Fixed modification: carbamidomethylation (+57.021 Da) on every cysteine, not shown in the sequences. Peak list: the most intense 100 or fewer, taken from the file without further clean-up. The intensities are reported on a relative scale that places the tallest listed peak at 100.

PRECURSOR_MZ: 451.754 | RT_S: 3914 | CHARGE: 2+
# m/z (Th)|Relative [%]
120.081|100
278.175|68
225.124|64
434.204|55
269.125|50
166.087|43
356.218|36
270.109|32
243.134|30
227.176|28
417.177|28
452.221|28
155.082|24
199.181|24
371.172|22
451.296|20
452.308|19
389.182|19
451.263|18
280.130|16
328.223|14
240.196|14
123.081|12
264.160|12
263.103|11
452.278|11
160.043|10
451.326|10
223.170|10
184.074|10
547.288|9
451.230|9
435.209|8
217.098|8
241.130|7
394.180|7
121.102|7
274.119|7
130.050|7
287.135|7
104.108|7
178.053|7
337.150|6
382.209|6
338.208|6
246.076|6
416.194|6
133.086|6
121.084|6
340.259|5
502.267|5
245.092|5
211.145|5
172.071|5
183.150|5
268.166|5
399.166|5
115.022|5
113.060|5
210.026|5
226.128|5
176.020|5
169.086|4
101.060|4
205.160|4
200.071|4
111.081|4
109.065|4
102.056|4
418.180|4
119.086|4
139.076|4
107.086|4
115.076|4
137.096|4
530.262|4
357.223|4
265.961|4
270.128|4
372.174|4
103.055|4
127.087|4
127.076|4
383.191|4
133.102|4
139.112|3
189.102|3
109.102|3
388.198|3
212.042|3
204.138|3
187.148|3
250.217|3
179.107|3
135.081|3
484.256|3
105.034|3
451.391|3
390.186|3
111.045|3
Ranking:
1) [+42.0106]-SLIIPGNF - high, 99%
Modifications: acetylation on the N-terminus
Elemental formula: C43H67N9O12
Explained intensity: 54%
Backbone bonds with an ion: 7 of 7
Protein match: Small ribosomal subunit protein uS13 (A0A1I8F228)
Location: 2-9
Interpreted peaks: 102.06 a1 | 120.08 Imm-F | 121.08 Imm-F M+1 | 127.09 int(PG-CO) | 130.05 b1 | 155.08 int(PG) | 166.09 y1 | 172.07 int(GN) | 183.15 int(IP-CO) | 199.18 int(LI-CO) | 211.15 int(IP) | 225.12 b2-H2O | 226.13 b2-H2O M+1 | 227.18 int(LI) | 243.13 b2 | 263.10 y2-NH3 | 268.17 int(IPG) | 269.13 int(PGN) | 270.13 int(PGN) M+1 | 280.13 y2 | 328.22 a3 | 337.15 y3 | 338.21 b3-H2O | 340.26 int(LII) | 356.22 b3 | 357.22 b3 M+1 | 382.21 int(IPGN) | 416.19 y4-H2O | 417.18 y4-NH3 | 418.18 y4-NH3 M+1 | 434.20 y4 | 435.21 y4 M+1 | 530.26 y5-NH3 | 547.29 y5

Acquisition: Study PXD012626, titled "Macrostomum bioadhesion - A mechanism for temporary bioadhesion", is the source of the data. Sample species: Macrostomum lignano. The sample: strain: DV1; material: tail tissue; extract: deglycosylated. Protein cleavage by Lys-N. MS instrument: Q Exactive | fragmentation: HCD.